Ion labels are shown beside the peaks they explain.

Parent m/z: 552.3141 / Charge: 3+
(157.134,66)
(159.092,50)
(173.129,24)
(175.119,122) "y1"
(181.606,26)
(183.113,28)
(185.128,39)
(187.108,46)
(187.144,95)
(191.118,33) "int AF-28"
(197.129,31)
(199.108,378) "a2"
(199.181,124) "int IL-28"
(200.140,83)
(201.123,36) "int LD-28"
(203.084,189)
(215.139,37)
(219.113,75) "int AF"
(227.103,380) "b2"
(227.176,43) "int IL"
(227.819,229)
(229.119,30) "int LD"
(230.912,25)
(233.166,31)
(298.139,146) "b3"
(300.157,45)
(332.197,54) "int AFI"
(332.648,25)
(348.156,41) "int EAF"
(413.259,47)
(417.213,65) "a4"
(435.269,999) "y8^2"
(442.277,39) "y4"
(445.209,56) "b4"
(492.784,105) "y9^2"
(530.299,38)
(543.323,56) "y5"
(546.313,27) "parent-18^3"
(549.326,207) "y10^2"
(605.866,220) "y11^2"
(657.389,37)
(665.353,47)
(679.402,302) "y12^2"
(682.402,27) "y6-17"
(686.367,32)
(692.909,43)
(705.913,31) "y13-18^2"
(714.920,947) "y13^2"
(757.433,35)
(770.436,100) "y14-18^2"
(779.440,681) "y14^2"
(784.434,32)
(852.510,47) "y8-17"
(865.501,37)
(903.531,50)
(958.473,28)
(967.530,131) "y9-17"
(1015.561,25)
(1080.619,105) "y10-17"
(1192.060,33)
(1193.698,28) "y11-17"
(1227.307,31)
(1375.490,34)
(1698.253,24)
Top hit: PEAFILDGLRTPIGR
ID confidence: confident, 99%
Other candidates: none in contention
Mods: none
Molecular formula: C75H123N21O21
Calculated mass: 1653.9202 Da
Intensity explained: 77%
Cleavages seen: 10 of 14
Observed mass: 1653.920 Da
Residues the ladder does not order: G8-R10, P12-G14

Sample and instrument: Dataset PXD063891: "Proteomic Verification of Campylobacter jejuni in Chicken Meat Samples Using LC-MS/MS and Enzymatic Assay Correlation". Conditions of this sample: material: bacterial colonies isolated from retail chicken meat; medium: selective agar, microaerobic, 37 °C; extract: whole-cell lysate, in-gel trypsin digest. Proteins were proteolysed with trypsin. Instrument = Orbitrap Exploris 240.